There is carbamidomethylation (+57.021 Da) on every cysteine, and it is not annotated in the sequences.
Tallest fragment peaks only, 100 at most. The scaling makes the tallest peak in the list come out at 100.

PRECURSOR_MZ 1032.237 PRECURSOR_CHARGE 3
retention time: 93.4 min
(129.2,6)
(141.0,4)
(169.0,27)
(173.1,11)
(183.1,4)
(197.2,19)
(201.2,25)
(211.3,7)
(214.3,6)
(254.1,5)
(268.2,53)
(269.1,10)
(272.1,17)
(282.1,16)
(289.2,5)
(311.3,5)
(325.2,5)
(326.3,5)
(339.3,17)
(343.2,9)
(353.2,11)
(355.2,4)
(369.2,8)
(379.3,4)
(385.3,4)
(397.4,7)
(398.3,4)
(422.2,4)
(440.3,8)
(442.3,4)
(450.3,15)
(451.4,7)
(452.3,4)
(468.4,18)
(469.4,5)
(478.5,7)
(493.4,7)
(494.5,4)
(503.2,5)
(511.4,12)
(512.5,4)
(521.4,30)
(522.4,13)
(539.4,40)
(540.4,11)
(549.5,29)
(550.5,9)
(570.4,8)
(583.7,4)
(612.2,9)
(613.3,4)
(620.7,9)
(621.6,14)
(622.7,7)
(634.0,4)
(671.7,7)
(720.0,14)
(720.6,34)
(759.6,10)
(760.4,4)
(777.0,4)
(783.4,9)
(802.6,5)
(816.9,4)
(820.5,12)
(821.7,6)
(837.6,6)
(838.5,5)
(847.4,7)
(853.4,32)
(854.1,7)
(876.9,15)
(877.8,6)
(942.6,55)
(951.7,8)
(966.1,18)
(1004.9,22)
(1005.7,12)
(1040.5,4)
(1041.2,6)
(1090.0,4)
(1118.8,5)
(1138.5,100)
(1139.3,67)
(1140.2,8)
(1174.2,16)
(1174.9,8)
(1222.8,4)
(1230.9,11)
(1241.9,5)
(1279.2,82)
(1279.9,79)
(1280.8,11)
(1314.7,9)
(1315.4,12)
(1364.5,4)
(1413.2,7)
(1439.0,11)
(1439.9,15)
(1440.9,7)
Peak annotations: 173.1 [a(2)], 183.1 [b(2)-H2O], 197.2 [y(3)++], 201.2 [b(2)], 254.1 [b(3)-H2O], 272.1 [b(3)], 369.2 [b(4)], 440.3 [a(5)], 450.3 [b(5)-H2O], 468.4 [b(5)], 469.4 [b(5) isotope], 511.4 [a(6)], 521.4 [b(6)-H2O], 522.4 [b(6)-H2O isotope], 539.4 [b(6)], 540.4 [b(6) isotope], 720.0 [y(14)++], 802.6 [b(9)-H2O], 820.5 [b(9)], 876.9 [y(26)+++], 1004.9 [y(19)++], 1138.5 [y(22)++], 1279.9 [b(14)-H2O], 1280.8 [b(14)-H2O isotope], 1314.7 [y(26)++], 1439.0 [y(14) or y(29)-H2O++]
Likeliest peptide: SLAPVAPLAPVAPLACKPPPGTAAPFLPMSR [0.90]
Chemical formula: C143H232N36O36S2; Calculated monoisotopic mass: 3093.6871 Da; Matched intensity: 38%; Cleavages seen: 9 of 30; Precursor neutral mass: 3093.689 Da; Stretches of unproven order: S1-L2, P7-A9, P10-A12, P13-K17, P18-P28, M29-R31

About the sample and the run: The sample was taken from Methylorubrum extorquens PA1. Sample details: strain: PA1; material: bacterial cells. The peptides result from digestion with trypsin. Run on Orbitrap Fusion, fragmented with HCD. Fragments were measured at unit resolution, so match them within 0.5 m/z.